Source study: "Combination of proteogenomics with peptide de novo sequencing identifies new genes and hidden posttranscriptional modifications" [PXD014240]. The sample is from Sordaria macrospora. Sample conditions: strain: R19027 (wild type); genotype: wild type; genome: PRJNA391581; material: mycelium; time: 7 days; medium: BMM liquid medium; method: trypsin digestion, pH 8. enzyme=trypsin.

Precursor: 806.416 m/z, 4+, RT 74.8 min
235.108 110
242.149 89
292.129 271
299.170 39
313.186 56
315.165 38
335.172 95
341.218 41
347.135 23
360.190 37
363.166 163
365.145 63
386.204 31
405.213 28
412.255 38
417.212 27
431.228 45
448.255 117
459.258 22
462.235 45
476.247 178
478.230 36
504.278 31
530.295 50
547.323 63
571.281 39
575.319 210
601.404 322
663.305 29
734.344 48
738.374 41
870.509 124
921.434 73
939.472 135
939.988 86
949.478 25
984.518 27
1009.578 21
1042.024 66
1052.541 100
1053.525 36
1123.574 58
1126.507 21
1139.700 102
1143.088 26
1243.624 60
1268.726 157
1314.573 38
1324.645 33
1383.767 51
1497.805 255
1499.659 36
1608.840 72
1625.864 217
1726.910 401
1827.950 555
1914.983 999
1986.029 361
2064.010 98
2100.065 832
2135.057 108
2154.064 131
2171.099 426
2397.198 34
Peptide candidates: {"AYGALVYSNLANASTTQNDEIRPGDIISIR": "99%"}
Molecular formula: C139H224N40O48
Calculated monoisotopic mass: 3221.6317 Da
Cleavages seen: 20 of 29
Taxon: Sordaria macrospora
Observed mass: 3221.635 Da
Annotation:
235.108: b2
242.149: int GAL
292.129: b3
299.170: int NLA
315.165: int SNL
335.172: a4
341.218: int GALV
347.135: int YSN-H2O
363.166: b4
365.145: int YSN
386.204: int SNLA
405.213: int YGAL
448.255: a5
476.247: b5
478.230: int YSNL
547.323: a6
575.319: b6
601.404: y5
738.374: b7
870.509: y8
921.434: b9-H2O
939.472: b9
949.478: y17-NH3++
984.518: y18-H2O++
1009.578: y9-NH3
1042.024: y19-NH3++
1052.541: b10
1123.574: b11
1139.700: y10
1268.726: y11
1383.767: y12
1497.805: y13
1608.840: y14-NH3
1625.864: y14
1726.910: y15
1827.950: y16
1914.983: y17
1986.029: y18
2100.065: y19
2154.064: y20-NH3
2171.099: y20